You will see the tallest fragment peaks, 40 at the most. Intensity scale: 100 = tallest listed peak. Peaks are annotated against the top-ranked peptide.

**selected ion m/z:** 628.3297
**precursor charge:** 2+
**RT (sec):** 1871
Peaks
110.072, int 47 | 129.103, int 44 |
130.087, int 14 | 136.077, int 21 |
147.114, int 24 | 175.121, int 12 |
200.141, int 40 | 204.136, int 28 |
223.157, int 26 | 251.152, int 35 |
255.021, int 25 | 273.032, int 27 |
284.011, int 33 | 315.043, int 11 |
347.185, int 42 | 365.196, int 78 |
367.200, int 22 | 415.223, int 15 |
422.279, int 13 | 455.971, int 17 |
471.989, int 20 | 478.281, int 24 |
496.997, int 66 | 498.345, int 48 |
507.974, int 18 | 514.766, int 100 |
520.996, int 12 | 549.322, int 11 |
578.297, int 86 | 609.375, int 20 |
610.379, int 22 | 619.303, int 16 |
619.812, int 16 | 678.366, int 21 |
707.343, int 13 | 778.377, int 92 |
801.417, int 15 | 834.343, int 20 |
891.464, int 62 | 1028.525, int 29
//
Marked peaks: {"147.114": "y(1)+", "204.136": "y(2)+", "367.200": "y(3)+", "578.297": "y(5)+", "707.343": "y(6)+", "778.377": "y(7)+", "891.464": "y(8)+", "1028.525": "y(9)+", "514.766": "y(9)++", "365.196": "b(3)+", "478.281": "b(4)+", "549.322": "b(5)+", "678.366": "b(6)+", "129.103": "y(1)-H2O+", "130.087": "y(1)-NH3+", "347.185": "b(3)-H2O+", "200.141": "a(2)+", "619.812": "parent-NH3++", "223.157": "IH-CO internal", "251.152": "IH internal", "110.072": "imm(H)", "136.077": "imm(Y)"}
Assignment: NIHIAEPNYGK
Chance of being right: 99%
Modified residues: none; Formula: C56H86N16O17; Calculated monoisotopic mass: 1254.6357 Da; Intensity explained: 68%; Backbone bonds with an ion: 8 of 10; From protein: Ribonucleoside-diphosphate reductase large subunit (RRM1, P23921); Position in protein: 709-719; Protein's organism: Homo sapiens; Observed mass: 1254.645 Da

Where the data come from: organism=Homo sapiens. Fragmentation method: HCD.